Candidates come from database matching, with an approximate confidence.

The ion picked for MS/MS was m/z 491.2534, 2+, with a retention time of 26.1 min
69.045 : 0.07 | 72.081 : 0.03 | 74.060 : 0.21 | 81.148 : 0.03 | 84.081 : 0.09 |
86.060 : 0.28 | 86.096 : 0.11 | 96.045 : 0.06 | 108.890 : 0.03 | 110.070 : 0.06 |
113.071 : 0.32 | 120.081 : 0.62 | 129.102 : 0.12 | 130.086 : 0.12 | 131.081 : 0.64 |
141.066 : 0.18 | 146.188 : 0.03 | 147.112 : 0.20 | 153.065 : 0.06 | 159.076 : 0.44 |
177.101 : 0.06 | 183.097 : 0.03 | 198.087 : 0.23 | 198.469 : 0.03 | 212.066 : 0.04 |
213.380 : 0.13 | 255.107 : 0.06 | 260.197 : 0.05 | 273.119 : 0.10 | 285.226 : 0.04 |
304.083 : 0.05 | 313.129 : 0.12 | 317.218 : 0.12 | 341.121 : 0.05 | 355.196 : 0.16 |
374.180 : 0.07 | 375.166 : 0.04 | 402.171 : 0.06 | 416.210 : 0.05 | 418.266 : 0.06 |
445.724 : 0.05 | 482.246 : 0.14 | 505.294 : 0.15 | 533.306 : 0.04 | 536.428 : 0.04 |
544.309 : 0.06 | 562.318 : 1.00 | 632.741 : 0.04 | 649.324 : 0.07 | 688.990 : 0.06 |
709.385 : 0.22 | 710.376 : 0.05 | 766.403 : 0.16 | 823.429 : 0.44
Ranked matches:
1. GTGGFGSTGIK | 99%
Mods: none
Elemental formula: C42H68N12O15
Theoretical neutral mass: 980.4927 Da
Mass error: -0.5 ppm
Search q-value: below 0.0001
Measured neutral mass: 980.492 Da
Annotated peaks: 74.060 [imm(T)], 84.081 [imm(K-NH3)], 86.096 [imm(L/I)], 120.081 [imm(F)], 129.102 [y1-H2O], 130.086 [y1-NH3], 131.081 [a2], 141.066 [b2-H2O], 147.112 [y1], 159.076 [b2], 198.087 [b3-H2O], 255.107 [b4-H2O], 260.197 [y2], 273.119 [b4], 317.218 [y3], 355.196 [y7 2+], 402.171 [b5-H2O], 418.266 [y4], 482.246 [prec-H2O 2+], 505.294 [y5], 544.309 [y6-H2O], 562.318 [y6], 709.385 [y7], 766.403 [y8], 823.429 [y9]

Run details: The sample was sourced from Maribacter sp. MAR_2009_72. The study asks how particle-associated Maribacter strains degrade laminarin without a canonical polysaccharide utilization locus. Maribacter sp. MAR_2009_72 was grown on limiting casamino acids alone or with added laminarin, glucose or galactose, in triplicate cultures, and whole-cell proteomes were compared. Conditions of this sample: strain: MAR_2009_72 (DSM 29384); material: cells; medium: HaHa_100V with 0.3 g/L casamino acids; treatment: galactose; dose: 2 g/L; time: harvest at OD600 0.25. Digestion protease: trypsin. MS/MS on Q Exactive HF, fragmentation by HCD.